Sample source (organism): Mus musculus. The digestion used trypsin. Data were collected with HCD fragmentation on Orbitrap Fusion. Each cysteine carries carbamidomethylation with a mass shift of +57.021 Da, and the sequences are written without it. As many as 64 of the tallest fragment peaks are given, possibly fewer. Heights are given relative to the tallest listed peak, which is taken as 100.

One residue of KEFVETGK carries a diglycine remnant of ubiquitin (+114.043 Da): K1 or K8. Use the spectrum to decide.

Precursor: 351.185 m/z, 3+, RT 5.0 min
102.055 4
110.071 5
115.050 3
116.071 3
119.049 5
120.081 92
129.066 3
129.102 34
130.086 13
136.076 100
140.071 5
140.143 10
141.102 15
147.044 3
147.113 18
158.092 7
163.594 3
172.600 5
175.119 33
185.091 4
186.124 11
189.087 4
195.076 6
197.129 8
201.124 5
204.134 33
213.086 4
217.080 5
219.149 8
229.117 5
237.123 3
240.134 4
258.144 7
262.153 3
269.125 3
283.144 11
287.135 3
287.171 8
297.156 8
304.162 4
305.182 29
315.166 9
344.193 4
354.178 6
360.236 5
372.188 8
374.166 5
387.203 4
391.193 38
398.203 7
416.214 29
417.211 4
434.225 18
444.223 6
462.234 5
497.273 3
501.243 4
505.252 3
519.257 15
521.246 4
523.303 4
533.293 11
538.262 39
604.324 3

y1 at 147.113, y2 at 204.134 and y3 at 305.182 will fit K1 but will not fit K8. Modification site K1, peptide K[GG]EFVETGK.

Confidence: confident
Assignments:
* 120.08 = immonium F
* 129.10 = y1-H2O
* 204.13 = y2
* 305.18 = y3
* 416.21 = y4-H2O
* 147.11 = y1
* 434.23 = y4
* 519.26 = b3
* 130.09 = y1-NH3
* 533.29 = y5
* 186.12 = y2-H2O
* 287.17 = y3-H2O
* 372.19 = b2
* 258.14 = y5-H2O 2+
* 354.18 = b2-H2O
* 501.24 = b3-H2O
* 344.19 = a2
* 102.06 = immonium E